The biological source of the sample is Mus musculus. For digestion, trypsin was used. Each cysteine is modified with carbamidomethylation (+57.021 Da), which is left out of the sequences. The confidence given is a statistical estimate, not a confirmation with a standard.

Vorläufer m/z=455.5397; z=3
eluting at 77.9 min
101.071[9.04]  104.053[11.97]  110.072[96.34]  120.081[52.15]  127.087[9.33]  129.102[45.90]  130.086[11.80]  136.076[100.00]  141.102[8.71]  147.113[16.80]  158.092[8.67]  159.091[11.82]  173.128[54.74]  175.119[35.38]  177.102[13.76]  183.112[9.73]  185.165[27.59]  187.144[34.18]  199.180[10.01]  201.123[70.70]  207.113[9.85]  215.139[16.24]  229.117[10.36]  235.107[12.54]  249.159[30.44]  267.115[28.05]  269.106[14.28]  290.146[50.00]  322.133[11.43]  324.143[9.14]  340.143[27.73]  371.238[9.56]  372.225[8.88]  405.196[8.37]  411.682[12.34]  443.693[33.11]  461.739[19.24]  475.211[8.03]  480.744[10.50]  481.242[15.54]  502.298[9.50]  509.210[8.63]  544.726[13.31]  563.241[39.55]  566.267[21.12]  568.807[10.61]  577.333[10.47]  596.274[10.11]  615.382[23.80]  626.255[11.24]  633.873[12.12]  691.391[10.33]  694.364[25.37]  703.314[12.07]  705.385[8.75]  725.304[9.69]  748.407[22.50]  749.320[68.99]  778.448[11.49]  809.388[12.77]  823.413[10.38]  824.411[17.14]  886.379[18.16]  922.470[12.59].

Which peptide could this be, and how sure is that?
IYAMHWGTDS(+27.99)R
ID confidence: fairly confident

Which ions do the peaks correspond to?
Imm-M 104.053 | Imm-H 110.072 | Imm-Y 136.076 | y1-NH3 158.092 | Imm-W 159.091 | y1 175.119 | a2 249.159 | y2 290.146 | int(AMH) 340.143 | y7++ 443.693 | y8++ 509.210 | y9++ 544.726 | y5 563.241 | y6 749.320 | y7 886.379

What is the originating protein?
Guanine nucleotide-binding protein G(I)/G(S)/G(T) subunit beta-2 (Gnb2, P62880), residues 58 to 68; number of other genes with the same peptide: 1.

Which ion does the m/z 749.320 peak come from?
Peak m/z 749.320 -> y6: the last 6 residues (WGTDSR), charge 1+.

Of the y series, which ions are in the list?
y1, y2, y5, y6, y7, y8 and y9.